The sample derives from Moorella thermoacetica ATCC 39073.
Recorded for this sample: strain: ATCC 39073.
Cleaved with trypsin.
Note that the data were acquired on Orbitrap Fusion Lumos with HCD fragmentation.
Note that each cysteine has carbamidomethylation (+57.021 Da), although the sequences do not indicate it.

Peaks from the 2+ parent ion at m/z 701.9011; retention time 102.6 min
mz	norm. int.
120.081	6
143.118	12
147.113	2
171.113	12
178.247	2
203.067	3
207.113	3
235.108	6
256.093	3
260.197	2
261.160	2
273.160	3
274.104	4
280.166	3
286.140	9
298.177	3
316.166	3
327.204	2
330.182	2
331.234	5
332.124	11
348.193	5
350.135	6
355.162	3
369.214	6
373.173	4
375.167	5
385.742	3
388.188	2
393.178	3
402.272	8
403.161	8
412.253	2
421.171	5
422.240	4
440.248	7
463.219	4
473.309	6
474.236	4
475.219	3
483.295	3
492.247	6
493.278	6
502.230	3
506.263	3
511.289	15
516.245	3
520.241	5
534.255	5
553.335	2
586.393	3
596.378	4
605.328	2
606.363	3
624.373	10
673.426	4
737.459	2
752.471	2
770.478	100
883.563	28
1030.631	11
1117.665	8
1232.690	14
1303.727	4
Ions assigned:
- y1+, 147.11
- y2+, 260.20
- y3+, 331.23
- y4+, 402.27
- y5+, 473.31
- y6+, 586.39
- y7+, 673.43
- y8+, 770.48
- y8++, 385.74
- y9+, 883.56
- y10+, 1030.63
- y11+, 1117.67
- y12+, 1232.69
- y13+, 1303.73
- b2+, 171.11
- b3+, 286.14
- b4+, 373.17
- b5+, 520.24
- y8-H2O+, 752.47
- b4-H2O+, 355.16
- b5-H2O+, 502.23
- a2+, 143.12
- a5+, 492.25
- internal DS, 203.07
- internal SF-CO, 207.11
- internal SF, 235.11
- internal ADS-H2O, 256.09
- internal FL, 261.16
- internal ADS, 274.10
- internal LPS-H2O, 280.17
- internal LPS, 298.18
- internal LAAA, 327.20
- internal SFL-H2O, 330.18
- internal DSF-H2O, 332.12
- internal SFL, 348.19
- internal DSF, 350.14
- internal PSLA, 369.21
- internal ADSF, 421.17
- internal PSLAA, 440.25
- internal DSFL, 463.22
- internal PSLAAA, 511.29
- Imm-F, 120.08
First choice: VADSFLPSLAAALK (99%)
Elemental formula: C65H107N15O19
Monoisotopic mass: 1401.7868 Da
Error: +0.6 ppm
Observed mass: 1401.788 Da
Stretches of unproven order: none